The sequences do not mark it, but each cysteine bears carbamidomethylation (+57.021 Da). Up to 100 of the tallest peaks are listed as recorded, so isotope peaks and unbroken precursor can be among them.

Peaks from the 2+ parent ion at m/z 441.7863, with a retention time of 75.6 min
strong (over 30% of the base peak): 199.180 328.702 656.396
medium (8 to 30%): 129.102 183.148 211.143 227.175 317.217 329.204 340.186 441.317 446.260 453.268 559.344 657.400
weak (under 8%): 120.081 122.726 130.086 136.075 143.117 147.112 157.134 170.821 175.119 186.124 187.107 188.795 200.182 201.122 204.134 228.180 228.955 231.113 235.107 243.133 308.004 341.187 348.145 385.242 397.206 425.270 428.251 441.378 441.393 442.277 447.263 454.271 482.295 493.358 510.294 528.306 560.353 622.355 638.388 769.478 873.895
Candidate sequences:
* LLPLELGK (prob. 0.99)
Elemental formula: C42H75N9O11
Theoretical neutral mass: 881.5586 Da
Share of listed intensity explained: 88%
Backbone bonds with an ion: 7 of 7
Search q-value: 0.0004
Order taken from the database: none
Fragment ions: 129.102: y1-H2O, 130.086: y1-NH3, 147.112: y1, 183.148: internal LP-CO, 186.124: y2-H2O, 187.107: y2-NH3, 199.180: a2, 200.182: a2 isotope, 204.134: y2, 211.143: internal LP, 227.175: b2, 228.180: b2 isotope, 243.133: internal LE, 317.217: y3, 328.702: y6 2+, 329.204: y6 2+ isotope, 340.186: internal PLE, 341.187: internal PLE isotope, 385.242: y7 2+, 428.251: y4-H2O, 446.260: y4, 447.263: y4 isotope, 453.268: internal LPLE, 454.271: internal LPLE isotope, 510.294: internal PLELG, 559.344: y5, 560.353: y5 isotope, 638.388: y6-H2O, 656.396: y6, 657.400: y6 isotope, 769.478: y7

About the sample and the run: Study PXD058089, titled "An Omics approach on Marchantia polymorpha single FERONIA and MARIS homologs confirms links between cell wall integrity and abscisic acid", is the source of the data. Biological source: Marchantia polymorpha. Sample conditions: run type: fraction series; material: thallus with rhizoids; pooled conditions: Tak-1, Tak-2, Mpfer-1, Mpmri-1; extract: strong cation exchange fractionation; fraction: SCX fraction 6. Cleavage enzyme: trypsin. The instrument was Q Exactive Plus, and the fragmentation method was HCD.